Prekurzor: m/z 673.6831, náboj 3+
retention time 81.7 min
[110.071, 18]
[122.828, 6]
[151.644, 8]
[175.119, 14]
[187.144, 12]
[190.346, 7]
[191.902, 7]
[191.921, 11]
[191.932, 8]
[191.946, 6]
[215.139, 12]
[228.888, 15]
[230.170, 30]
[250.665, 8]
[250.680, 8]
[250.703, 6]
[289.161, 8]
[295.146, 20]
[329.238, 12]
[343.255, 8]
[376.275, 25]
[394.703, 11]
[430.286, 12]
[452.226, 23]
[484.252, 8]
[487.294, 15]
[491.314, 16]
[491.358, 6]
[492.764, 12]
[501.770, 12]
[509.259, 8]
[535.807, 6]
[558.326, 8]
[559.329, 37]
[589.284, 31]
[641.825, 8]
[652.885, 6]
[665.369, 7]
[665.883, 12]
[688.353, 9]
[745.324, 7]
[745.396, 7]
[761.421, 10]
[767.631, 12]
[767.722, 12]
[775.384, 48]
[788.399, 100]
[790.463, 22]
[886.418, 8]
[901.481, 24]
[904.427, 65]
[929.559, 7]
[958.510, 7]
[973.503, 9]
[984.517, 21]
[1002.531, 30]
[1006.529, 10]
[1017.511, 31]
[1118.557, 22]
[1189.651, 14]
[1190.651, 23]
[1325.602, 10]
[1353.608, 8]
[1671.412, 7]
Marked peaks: 788.40 b5, 904.43 y7, 775.38 y6, 559.33 b3, 1017.51 y8, 589.28 y4, 230.17 tag ion, 1002.53 b7, 901.48 b6, 452.23 y3, 1118.56 y9, 984.52 b7-H2O, 295.15 y4++, 110.07 imm H, 175.12 y1, 329.24 b1, 187.14 internal LT-CO, 430.29 b2, 215.14 internal LT, 688.35 y5, 509.26 y8++, 886.42 y7-H2O, 289.16 y2
First choice: (tmt)-VTENDLTIESVHYNR
Assignment confidence: 99%
Modified residues: a TMT 6/10/11-plex tag on the N-terminus; Formula: C84[13C]4H140N23[15N]O30; Matched intensity: 59%; Bond coverage: 13 of 14; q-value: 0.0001; Measured neutral mass: 2018.027 Da

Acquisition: Sample origin: Lacticaseibacillus rhamnosus. Sample conditions: strain: BS-Pro-8 (KCTC 15876BP); material: bacterial vesicles (extracellular vesicles and cell-derived vesicles, pooled); method: TMT 6-plex, nano-LC C18, Orbitrap Exploris 480; tmt channels: extracellular vesicles and cell-derived vesicles. The peptides come from proteins digested with trypsin. The fragments were produced by HCD.